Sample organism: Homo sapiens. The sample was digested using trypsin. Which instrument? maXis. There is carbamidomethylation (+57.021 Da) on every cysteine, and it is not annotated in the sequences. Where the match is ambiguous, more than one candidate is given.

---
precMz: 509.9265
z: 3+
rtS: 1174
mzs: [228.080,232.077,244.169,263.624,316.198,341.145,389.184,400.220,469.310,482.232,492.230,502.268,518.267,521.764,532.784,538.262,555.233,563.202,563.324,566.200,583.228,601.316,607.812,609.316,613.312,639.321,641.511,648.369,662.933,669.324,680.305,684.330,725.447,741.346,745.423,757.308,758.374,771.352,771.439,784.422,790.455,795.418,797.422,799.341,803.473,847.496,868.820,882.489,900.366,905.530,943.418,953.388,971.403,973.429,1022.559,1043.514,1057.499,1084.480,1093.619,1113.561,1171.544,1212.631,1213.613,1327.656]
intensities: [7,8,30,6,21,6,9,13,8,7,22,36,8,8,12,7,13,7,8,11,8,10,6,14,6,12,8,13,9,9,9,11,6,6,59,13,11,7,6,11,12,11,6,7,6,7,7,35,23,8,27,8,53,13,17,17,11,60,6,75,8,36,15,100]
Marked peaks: {"y(2)": 244.169, "y(6)": 648.369, "y(7)": 745.423, "y(8)": 882.489, "y(9)^2+": 521.764, "y(10)": 1113.561, "y(11)": 1212.631, "y(12)": 1327.656, "b(11)": 1171.544, "internal PGYA": 389.184, "internal PGYAL": 502.268}
ID: SIDVACHPGYALPK (near certain, 99%)
Modifications: only the fixed ones; Chemical formula: C68H106N18O20S; Intensity explained: 39%; Bonds covered: 9 of 13; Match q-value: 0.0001; Protein: Complement factor H (CFH, P08603); Protein's organism: Homo sapiens